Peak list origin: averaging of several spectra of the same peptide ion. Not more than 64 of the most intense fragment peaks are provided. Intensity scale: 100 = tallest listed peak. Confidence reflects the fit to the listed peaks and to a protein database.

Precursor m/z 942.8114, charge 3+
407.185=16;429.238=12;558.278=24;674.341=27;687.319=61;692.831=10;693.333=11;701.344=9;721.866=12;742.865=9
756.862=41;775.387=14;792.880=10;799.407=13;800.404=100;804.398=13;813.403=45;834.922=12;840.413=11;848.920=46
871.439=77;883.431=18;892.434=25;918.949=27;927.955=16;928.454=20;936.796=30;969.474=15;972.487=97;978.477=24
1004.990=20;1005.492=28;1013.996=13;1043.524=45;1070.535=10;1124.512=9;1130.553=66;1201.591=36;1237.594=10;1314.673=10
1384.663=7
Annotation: y5 (429.238), y6 +E (558.278), y7 +E (687.319), y8 +I (800.404), y9 +A (871.439), y10 +T (972.487), y11 +A (1043.524), y12 +S (1130.553), y13 +A (1201.591), y14 +L (1314.673), y15++ +Q (721.866), b3 +DKY (407.185), b6 +PGI (674.341), b7 +T (775.387), b10 +YAD (1124.512), b11 +L (1237.594), b12 +F (1384.663), b12++ (692.831), b13++ +Q (756.862), b14++ +L (813.403), b15++ +A (848.920), b16++ +S (892.434), b17++ +A (927.955), b18++ +T (978.477), b19++ +A (1013.996), b20++ +I (1070.535), b14-H2O++ (804.398), b15-NH3++ (840.413), b16-H2O++ (883.431), b17-H2O++ (918.949), b18-H2O++ (969.474), b19-H2O++ (1004.990), b19-NH3++ (1005.492), precursor-H2O+++ (936.796), b12++ isotope (693.333), b17++ isotope (928.454)
Proposed peptides: {"DKYPGITYADLFQLASATAIEEAGGPK": "99%"}
Mods: none
Intensity explained: 95%
Bond coverage: 16 of 26
Order taken from the database: D1-Y3, P4-I6, Y8-D10, A23-K27

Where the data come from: The sample is from Zea mays. Fragmentation = CID.